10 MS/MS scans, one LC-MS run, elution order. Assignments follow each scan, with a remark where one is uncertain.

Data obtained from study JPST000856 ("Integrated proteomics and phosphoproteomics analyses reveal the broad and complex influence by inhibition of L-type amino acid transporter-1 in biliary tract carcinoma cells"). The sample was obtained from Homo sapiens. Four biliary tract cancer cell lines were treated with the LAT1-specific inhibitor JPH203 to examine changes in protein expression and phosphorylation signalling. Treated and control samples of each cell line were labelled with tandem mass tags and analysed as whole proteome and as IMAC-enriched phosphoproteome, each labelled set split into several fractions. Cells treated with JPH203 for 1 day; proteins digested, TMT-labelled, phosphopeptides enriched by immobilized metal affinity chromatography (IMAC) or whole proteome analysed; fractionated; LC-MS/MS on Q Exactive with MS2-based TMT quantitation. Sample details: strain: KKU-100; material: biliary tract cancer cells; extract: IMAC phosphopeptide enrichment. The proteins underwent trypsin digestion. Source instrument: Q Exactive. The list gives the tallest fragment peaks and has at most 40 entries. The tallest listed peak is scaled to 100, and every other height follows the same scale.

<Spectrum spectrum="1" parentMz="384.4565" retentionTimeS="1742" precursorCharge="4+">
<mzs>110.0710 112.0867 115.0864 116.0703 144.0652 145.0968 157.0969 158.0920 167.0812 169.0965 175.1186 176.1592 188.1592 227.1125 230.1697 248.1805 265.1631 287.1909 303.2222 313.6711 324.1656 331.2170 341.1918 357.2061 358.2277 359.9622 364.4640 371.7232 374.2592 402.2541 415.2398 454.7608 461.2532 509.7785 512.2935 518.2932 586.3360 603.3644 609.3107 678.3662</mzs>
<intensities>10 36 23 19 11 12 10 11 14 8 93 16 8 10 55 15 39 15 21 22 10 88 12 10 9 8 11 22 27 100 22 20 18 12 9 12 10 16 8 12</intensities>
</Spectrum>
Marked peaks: b2 at 402.2541, y1 at 175.1186, b1 at 331.2170, tag ion at 230.1697, y4(2+) at 265.1631, immonium R-NH3 at 112.0867, a2 at 374.2592, b5(2+) at 371.7232, y3-NH3 at 415.2398, a1 at 303.2222, b7-H3PO4(2+) at 454.7608, internal PSR at 341.1918, y9-H3PO4(2+) at 518.2932, y1-NH3 at 158.0920, b4 at 586.3360, y4-NH3 at 512.2935, parent-H3PO4(4+) at 359.9622, internal AP at 169.0965
Likeliest peptide: (tmt)-TAPSRPS(ph)PTRR 98%
PTMs: a TMT 6/10/11-plex tag on the N-terminus and phosphorylation on S7
Molecular formula: C58[13C]4H109N21[15N]O21P
Precursor mass error: -0.7 ppm
Intensity explained: 67%
Bond coverage: 6 of 10
Cleavage: one end was not made by the enzyme
Order taken from the database: P3-S4, P6-S7, P8-R10

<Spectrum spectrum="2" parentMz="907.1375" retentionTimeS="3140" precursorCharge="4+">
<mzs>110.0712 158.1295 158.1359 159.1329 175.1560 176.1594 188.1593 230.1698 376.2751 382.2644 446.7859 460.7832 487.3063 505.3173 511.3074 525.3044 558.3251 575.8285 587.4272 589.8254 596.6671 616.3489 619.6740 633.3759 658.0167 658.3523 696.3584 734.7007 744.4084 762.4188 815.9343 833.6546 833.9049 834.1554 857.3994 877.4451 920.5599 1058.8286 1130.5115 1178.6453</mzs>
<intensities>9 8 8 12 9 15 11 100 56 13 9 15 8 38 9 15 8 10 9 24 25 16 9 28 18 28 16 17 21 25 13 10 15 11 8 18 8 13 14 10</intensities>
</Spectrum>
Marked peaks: tag ion at 230.1698, y1 at 376.2751, y2 at 505.3173, y3 at 633.3759, b7(2+) at 658.3523, b9(3+) at 596.6671, y4 at 762.4188, b6(2+) at 589.8254, y4-H2O at 744.4084, y5 at 877.4451, y3-NH3 at 616.3489, b4(2+) at 460.7832, b5(2+) at 525.3044, b6 at 1178.6453, immonium H at 110.0712, b1 at 587.4272, b8(3+) at 558.3251, y2-H2O at 487.3063, b4 at 920.5599
Likeliest peptide: (tmt)-K(tmt)GFEEEHK(tmt)DS(ph)DDDS(ph)S(ph)DDEQEK(tmt) 90%
PTMs: a TMT 6/10/11-plex tag on the N-terminus, a TMT 6/10/11-plex tag on K1, a TMT 6/10/11-plex tag on K8, phosphorylation on S10, phosphorylation on S14, phosphorylation on S15 and a TMT 6/10/11-plex tag on K21
Molecular formula: C130[13C]16H228N31[15N]4O65P3
Precursor mass error: -0.9 ppm
Intensity explained: 65%
Bond coverage: 12 of 20
Order taken from the database: G2-E4, S10-D16

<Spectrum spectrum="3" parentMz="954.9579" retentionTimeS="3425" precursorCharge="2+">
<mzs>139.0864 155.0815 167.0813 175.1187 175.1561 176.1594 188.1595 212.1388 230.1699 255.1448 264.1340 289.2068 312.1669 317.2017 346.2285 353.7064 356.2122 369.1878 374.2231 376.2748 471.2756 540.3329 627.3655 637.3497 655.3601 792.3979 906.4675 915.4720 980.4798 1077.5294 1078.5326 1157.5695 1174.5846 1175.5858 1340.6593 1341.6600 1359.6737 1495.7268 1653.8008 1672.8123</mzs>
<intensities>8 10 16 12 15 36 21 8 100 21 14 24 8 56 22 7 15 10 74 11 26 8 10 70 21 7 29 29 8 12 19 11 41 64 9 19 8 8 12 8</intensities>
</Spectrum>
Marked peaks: tag ion at 230.1699, b2 at 374.2231, b5-H3PO4 at 637.3497, b1 at 317.2017, y12 at 1174.5846, b3 at 471.2756, a1 at 289.2068, a2 at 346.2285, y2-NH3 at 255.1448, b2-H2O at 356.2122, y11 at 1077.5294, y1 at 175.1187, internal GP at 155.0815, y4-NH3 at 369.1878, y14-H3PO4 at 1340.6593, y3-NH3 at 312.1669, y10 at 980.4798, y8 at 792.3979
Likeliest peptide: (tmt)-SGPPS(ph)PPSTATSFGGPR 99%
PTMs: a TMT 6/10/11-plex tag on the N-terminus and phosphorylation on S5
Molecular formula: C77[13C]4H127N21[15N]O29P
Precursor mass error: +1.6 ppm
Intensity explained: 58%
Bond coverage: 8 of 16
Order taken from the database: P4-S5, S8-T9, A10-P16

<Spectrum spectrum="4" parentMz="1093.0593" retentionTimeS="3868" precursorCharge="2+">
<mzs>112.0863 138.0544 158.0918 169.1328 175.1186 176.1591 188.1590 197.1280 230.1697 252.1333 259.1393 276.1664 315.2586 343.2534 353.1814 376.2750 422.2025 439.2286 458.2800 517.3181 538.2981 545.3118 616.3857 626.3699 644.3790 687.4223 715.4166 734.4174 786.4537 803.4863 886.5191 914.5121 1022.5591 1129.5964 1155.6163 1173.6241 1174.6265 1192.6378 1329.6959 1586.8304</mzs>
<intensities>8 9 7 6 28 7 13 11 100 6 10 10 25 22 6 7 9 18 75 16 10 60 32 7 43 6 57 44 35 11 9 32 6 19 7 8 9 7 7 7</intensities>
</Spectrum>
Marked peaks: tag ion at 230.1697, b2 at 458.2800, b3 at 545.3118, b5 at 715.4166, y6 at 734.4174, b4 at 644.3790, b6 at 786.4537, b7 at 914.5121, a4 at 616.3857, y1 at 175.1186, a1 at 315.2586, b1 at 343.2534, y3 at 439.2286, a3 at 517.3181, internal PV at 197.1280, y2-NH3 at 259.1393, y4 at 538.2981, y2 at 276.1664, y3-NH3 at 422.2025, y11-H3PO4 M+1 at 1174.6265, a7 at 886.5191, immonium R-NH3 at 112.0863, y11-H3PO4 at 1173.6241, b4-H2O at 626.3699, y1-NH3 at 158.0918, internal PV-CO at 169.1328, a5 at 687.4223
Likeliest peptide: (tmt)-IDSVAAQPTATS(ph)PVVYTR 80% / (tmt)-IDSVAAQPT(ph)ATSPVVYTR 10% / (tmt)-IDSVAAQPTAT(ph)SPVVYTR 5%
The site of the modification is ambiguous.

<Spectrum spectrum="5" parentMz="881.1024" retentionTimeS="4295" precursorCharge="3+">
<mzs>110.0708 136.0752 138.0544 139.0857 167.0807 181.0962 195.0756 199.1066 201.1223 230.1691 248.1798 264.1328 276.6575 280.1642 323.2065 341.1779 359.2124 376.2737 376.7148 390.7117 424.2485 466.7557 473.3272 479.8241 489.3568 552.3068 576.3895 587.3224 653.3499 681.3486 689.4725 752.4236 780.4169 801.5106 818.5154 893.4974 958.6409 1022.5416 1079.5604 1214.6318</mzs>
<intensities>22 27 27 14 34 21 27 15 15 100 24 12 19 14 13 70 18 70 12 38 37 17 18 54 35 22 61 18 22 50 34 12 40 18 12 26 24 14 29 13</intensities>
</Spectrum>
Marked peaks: tag ion at 230.1691, y1 at 376.2737, b4(2+) at 341.1779, y3 at 576.3895, b4 at 681.3486, b5 at 780.4169, b5(2+) at 390.7117, b2 at 424.2485, y2 at 489.3568, y4 at 689.4725, b8 at 1079.5604, immonium Y at 136.0752, b6 at 893.4974, b3 at 552.3068, a4 at 653.3499, immonium H at 110.0708, b3(2+) at 276.6575, internal LS at 201.1223, b7 at 1022.5416, a5 at 752.4236, y5 at 818.5154
Likeliest peptide: (tmt)-GHQEVLEGYPS(ph)SETELSLK(tmt) 30% / (tmt)-GHQEVLEGYPSS(ph)ETELSLK(tmt) 30% / (tmt)-GHQEVLEGYPSSET(ph)ELSLK(tmt) 25% / (tmt)-GHQEVLEGY(ph)PSSETELSLK(tmt) 15%
The site of the modification is ambiguous.

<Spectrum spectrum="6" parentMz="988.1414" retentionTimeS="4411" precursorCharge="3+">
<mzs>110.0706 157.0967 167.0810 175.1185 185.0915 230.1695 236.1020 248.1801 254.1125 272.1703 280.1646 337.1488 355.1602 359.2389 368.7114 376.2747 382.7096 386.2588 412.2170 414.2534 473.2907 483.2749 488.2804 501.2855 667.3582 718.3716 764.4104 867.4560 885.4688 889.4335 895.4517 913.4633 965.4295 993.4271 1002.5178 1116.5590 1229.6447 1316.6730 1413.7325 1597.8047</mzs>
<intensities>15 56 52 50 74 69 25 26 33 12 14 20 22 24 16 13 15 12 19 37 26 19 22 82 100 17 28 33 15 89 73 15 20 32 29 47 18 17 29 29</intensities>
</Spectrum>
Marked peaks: b5-H3PO4 at 667.3582, y8 at 889.4335, b3 at 501.2855, internal SP at 185.0915, b7-H3PO4 at 895.4517, tag ion at 230.1695, internal SP-CO at 157.0967, internal SP-H2O at 167.0810, y1 at 175.1185, y10 at 1116.5590, b2 at 414.2534, b7 at 993.4271, y9 at 1002.5178, y13 at 1413.7325, y15 at 1597.8047, b6-H3PO4 at 764.4104, a3 at 473.2907, y3 at 359.2389, y4 at 488.2804, a7 at 965.4295, internal PSLN at 412.2170, b3-H2O at 483.2749, y11 at 1229.6447, y12 at 1316.6730, y6 at 718.3716, a2 at 386.2588
Likeliest peptide: (tmt)-PSSPS(ph)PMPSSTPSPSLNLGNTEEAIR 95%
PTMs: a TMT 6/10/11-plex tag on the N-terminus and phosphorylation on S5
Molecular formula: C119[13C]4H202N32[15N]O47PS
Precursor mass error: +1.0 ppm
Intensity explained: 80%
Bond coverage: 14 of 25
Order taken from the database: P1-S2, P4-M7, P8-T11, P12-S13, G19-N20, T21-E22, A24-I25

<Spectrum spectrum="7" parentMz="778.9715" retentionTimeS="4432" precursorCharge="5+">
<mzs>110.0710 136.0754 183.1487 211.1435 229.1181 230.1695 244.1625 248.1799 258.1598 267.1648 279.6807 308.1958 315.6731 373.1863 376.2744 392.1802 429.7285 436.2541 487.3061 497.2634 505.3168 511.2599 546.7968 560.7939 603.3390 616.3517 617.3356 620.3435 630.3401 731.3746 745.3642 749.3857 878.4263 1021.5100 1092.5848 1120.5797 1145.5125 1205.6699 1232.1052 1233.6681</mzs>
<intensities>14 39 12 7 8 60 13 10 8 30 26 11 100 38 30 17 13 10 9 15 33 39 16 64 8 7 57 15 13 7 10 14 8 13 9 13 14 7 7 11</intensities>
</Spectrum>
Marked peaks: b3(2+) at 315.6731, tag ion at 230.1695, immonium Y at 136.0754, b4(2+) at 373.1863, y2 at 505.3168, y1 at 376.2744, y3 at 620.3435, immonium H at 110.0710, y4 at 749.3857, b3 at 630.3401, b5(2+) at 429.7285, internal LP-CO at 183.1487, internal LPP at 308.1958, b4 at 745.3642, internal PPLQ at 436.2541, y2-H2O at 487.3061, internal DL at 229.1181, b2(2+) at 258.1598, y5 at 878.4263, internal EEK(tmt) at 616.3517, y4-H2O at 731.3746, internal LP at 211.1435
Likeliest peptide: (tmt)-REN(deam)DLY(ph)VLPPLQEEEK(tmt)HS(ph)SEEEDEK(tmt) 90%
PTMs: a TMT 6/10/11-plex tag on the N-terminus, deamidation on N3, phosphorylation on Y6, a TMT 6/10/11-plex tag on K16, phosphorylation on S18 and a TMT 6/10/11-plex tag on K25
Molecular formula: C153[13C]12H261N36[15N]3O64P2
Precursor mass error: +1.4 ppm
Intensity explained: 56%
Bond coverage: 9 of 24
Order taken from the database: R1-E2, Y6-E20

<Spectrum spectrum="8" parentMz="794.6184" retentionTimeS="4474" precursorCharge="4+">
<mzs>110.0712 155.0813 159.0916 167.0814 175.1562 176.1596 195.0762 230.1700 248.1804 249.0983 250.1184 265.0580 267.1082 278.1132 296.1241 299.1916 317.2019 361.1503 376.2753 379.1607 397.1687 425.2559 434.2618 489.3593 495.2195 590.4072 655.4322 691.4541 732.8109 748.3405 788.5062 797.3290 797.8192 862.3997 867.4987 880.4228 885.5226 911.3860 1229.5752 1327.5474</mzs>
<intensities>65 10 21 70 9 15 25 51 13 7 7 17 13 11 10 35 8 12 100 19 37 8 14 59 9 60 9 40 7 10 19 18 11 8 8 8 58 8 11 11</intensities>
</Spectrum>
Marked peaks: y1 at 376.2753, immonium H at 110.0712, y3 at 590.4072, y2 at 489.3593, tag ion at 230.1700, y4 at 691.4541, b1 at 397.1687, immonium W at 159.0916, y5 at 788.5062, b13(2+) at 797.3290, internal PS(ph) at 265.0580, internal HE at 267.1082, b11 at 1327.5474, b11-H3PO4 at 1229.5752, b13-H3PO4(2+) at 748.3405, internal PG at 155.0813, internal HEVE at 495.2195, b15-H3PO4(2+) at 862.3997, b15(2+) at 911.3860, b12(2+) at 732.8109, internal HE-H2O at 249.0983
Likeliest peptide: (tmt)-S(ph)PGSGSQSSGWHEVEPGM(ox)PS(ph)PTTLK(tmt) with an M+1 precursor 70% / (tmt)-SPGS(ph)GSQSSGWHEVEPGM(ox)PS(ph)PTTLK(tmt) with an M+1 precursor 10% / something unlisted 20%
The site of the modification is ambiguous.

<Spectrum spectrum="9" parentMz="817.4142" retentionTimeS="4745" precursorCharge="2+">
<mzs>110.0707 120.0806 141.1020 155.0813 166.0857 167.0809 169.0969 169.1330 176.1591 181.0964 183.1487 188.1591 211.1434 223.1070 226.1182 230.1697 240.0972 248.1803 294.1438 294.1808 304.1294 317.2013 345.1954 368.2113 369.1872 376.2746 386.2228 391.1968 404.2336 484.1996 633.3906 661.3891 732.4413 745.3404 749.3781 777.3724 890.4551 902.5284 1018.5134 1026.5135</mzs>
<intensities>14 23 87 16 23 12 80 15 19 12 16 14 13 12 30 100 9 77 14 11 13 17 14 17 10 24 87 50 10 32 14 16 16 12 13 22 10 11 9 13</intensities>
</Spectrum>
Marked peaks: tag ion at 230.1697, b2-H3PO4 at 386.2228, y4 at 391.1968, b2 at 484.1996, internal GPA at 226.1182, immonium F at 120.0806, y1 at 166.0857, b5 at 777.3724, b1 at 317.2013, y3 at 294.1438, a5 at 749.3781, y2 at 223.1070, internal PPV at 294.1808, b6 at 890.4551, b7 at 1018.5134
Likeliest peptide: (tmt)-SS(ph)PPVLQGPAPAGF 98%
PTMs: a TMT 6/10/11-plex tag on the N-terminus and phosphorylation on S2
Molecular formula: C69[13C]4H114N16[15N]O23P
Precursor mass error: +1.4 ppm
Intensity explained: 45%
Bond coverage: 9 of 13
Cleavage: one end was not made by the enzyme
Order taken from the database: P3-V5, G8-A10

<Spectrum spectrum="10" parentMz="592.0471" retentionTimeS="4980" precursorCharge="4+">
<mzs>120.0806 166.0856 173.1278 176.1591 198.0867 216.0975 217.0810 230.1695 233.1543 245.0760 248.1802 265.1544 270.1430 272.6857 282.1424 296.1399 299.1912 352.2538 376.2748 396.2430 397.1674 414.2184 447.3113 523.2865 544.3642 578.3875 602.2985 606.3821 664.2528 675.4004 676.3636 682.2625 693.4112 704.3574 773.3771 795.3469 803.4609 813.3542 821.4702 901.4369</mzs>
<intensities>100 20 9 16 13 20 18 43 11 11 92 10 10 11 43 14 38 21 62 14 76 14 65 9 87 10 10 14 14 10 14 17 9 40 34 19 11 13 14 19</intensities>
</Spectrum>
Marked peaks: immonium F at 120.0806, y3 at 544.3642, b1 at 397.1674, y2 at 447.3113, y1 at 376.2748, tag ion at 230.1695, b5-H2O at 795.3469, internal DT at 217.0810, b4-H2O at 682.2625, b2-H3PO4 at 414.2184, b5 at 813.3542, y3(2+) at 272.6857, internal DE at 245.0760, b4-H3PO4 at 602.2985
Likeliest peptide: (tmt)-S(ph)DSTLFSTVDTDEIPAK(tmt) with an M+1 precursor 80% / (tmt)-SDS(ph)TLFSTVDTDEIPAK(tmt) with an M+1 precursor 5%
The site of the modification is ambiguous.